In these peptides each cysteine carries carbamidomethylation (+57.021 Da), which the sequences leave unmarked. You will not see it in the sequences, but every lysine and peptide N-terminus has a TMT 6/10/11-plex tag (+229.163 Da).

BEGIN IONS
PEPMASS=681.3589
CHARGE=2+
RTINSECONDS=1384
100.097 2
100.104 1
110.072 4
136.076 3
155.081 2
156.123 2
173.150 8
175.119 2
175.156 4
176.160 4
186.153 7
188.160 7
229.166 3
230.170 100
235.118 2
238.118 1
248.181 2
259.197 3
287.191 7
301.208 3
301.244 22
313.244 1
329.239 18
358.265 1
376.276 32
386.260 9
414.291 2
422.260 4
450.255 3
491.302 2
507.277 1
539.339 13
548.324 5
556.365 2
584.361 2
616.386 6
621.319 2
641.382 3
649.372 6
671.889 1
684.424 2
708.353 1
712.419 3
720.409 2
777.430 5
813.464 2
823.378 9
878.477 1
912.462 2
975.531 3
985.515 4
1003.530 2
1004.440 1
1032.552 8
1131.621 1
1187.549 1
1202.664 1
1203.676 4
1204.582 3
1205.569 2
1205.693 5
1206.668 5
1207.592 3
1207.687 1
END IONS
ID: GYGNSDYK
Confidence: 0.99
Not ruled out: nothing close
Modified residues: only the fixed ones
Monoisotopic mass: 1360.7029 Da
Share of listed intensity explained: 49%
Backbone bonds with an ion: 7 of 7
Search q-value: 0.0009
Protein match: Complement C5 (C5, P01031)
Residues the ladder does not order: none
Ions assigned: 136.076 Imm-Y, 230.170 cleaved tag, 259.197 a1, 287.191 b1, 358.265 y1-H2O, 376.276 y1, 422.260 a2, 450.255 b2, 507.277 b3, 539.339 y2, 621.319 b4, 708.353 b5, 823.378 b6, 912.462 y6
Probably mixed in: VGPTGATGDK (2+), giving 386.260 b2, 491.302 y2, 548.324 y3, 584.361 b4, 641.382 b5, 649.372 y4, 712.419 b6, 720.409 y5, 777.430 y6, 813.464 b7, 878.477 y7, 975.531 y8, 985.515 b9, 1032.552 y9

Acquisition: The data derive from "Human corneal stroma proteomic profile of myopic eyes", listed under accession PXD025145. Organism: Homo sapiens. Cross-sectional case-control study comparing the corneal stroma proteome of eyes with low versus high myopia, using lenticules removed during small incision lenticule extraction surgery. Nine eyes per group were pooled into three mixtures per group, labelled with TMT and analysed together in one multiplex split into fractions; key proteins were validated by PRM. enzyme=trypsin. Setup: Q Exactive, HCD.